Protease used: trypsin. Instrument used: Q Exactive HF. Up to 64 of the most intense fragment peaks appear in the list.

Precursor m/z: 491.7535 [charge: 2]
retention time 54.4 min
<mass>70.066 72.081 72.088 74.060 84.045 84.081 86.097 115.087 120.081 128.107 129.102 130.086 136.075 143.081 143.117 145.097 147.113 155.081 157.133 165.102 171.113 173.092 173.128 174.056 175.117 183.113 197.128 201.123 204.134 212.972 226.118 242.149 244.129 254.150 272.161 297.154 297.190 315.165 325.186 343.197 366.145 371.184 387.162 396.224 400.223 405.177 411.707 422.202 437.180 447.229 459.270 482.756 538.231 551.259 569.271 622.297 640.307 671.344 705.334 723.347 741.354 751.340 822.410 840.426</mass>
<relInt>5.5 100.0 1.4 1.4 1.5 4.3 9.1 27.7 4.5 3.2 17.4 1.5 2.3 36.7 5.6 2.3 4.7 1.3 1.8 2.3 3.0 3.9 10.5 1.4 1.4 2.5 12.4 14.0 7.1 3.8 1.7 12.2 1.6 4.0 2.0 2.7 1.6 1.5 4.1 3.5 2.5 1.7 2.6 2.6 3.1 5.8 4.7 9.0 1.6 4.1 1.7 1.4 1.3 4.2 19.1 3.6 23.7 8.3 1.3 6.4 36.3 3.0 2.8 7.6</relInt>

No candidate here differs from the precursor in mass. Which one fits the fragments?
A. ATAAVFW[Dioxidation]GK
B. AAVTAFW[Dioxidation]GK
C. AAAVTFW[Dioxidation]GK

AAVTAFW[Dioxidation]GK, labeled B. In terms of matched b and y ions, the counts are 7 for A, 11 for B and 6 for C.

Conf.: 90%
Peak labels:
ion	m/z
y1	147.11
y2	204.13
y3	422.20
y4	569.27
y5	640.31
y6	741.35
y6^2	371.18
y7	840.43
b2	143.08
b3	242.15
b4	343.20
y1-H2O	129.10
y1-NH3	130.09
y3-NH3	405.18
y4-H2O	551.26
y6-H2O	723.35
y7-H2O	822.41
y7-H2O^2	411.71
y8-H2O^2	447.23
b4-H2O	325.19
b5-H2O	396.22
a2	115.09
internal AV-CO	143.12
internal TA-CO	145.10
internal TA-H2O	155.08
internal AV	171.11
internal TA	173.09
internal VT-CO	173.13
internal VT-H2O	183.11
internal VT	201.12
internal AVT-H2O	254.15
internal AVT	272.16
internal FW[Dioxidation]	366.15
internal AFW[Dioxidation]	437.18
internal TAFW[Dioxidation]	538.23
imm V	72.08
imm T	74.06
imm K-NH3	84.08
imm F	120.08